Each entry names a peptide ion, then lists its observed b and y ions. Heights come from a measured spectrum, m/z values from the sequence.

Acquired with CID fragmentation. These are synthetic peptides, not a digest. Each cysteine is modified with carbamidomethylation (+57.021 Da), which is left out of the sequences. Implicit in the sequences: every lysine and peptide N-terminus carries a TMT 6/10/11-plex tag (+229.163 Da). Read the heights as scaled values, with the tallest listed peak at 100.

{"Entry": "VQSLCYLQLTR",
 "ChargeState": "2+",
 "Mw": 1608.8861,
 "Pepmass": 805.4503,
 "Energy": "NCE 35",
 "mz_values": [276.167, 329.239, 389.251, 457.297, 477.247, 517.309, 533.789, 544.329, 630.393, 641.335, 657.413, 793.457, 817.444, 953.487, 980.507, 1066.571, 1093.591, 1153.603, 1221.650, 1281.662, 1334.734, 1435.782],
 "intensity_values": [5, 54, 9, 44, 1, 16, 1, 30, 18, 1, 34, 19, 33, 45, 50, 28, 43, 53, 37, 100, 18, 22],
 "annotation": ["y2", "b1", "y3", "b2", "y7 2+", "y4", "y8 2+", "b3", "y5", "y10 2+", "b4", "y6", "b5", "y7", "b6", "y8", "b7", "y9", "b8", "y10", "b9", "b10"]}

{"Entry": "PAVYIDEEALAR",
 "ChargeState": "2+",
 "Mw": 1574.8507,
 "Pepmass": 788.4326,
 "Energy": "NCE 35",
 "mz_values": [327.223, 344.685, 359.240, 398.260, 402.198, 430.277, 458.740, 497.328, 559.320, 589.806, 625.325, 660.392, 688.362, 773.476, 803.389, 888.503, 916.473, 1017.545, 1079.537, 1146.588, 1178.605, 1217.625, 1249.642, 1330.709, 1401.746],
 "intensity_values": [1, 3, 3, 32, 1, 30, 5, 40, 25, 3, 1, 29, 89, 31, 13, 100, 23, 21, 46, 24, 19, 14, 7, 9, 13],
 "annotation": ["b1", "y6 2+", "y3", "b2", "y7 2+", "y4", "y8 2+", "b3", "y5", "y10 2+", "y11 2+", "b4", "y6", "b5", "y7", "b6", "y8", "b7", "y9", "b8", "y10", "b9", "y11", "b10", "b11"]}

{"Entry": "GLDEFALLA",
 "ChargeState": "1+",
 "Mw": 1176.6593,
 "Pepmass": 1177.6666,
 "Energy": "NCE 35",
 "mz_values": [400.276, 515.303, 644.345, 791.414, 862.451, 975.535, 1088.619],
 "intensity_values": [1, 10, 8, 13, 34, 100, 87],
 "annotation": ["b2", "b3", "b4", "b5", "b6", "b7", "b8"]}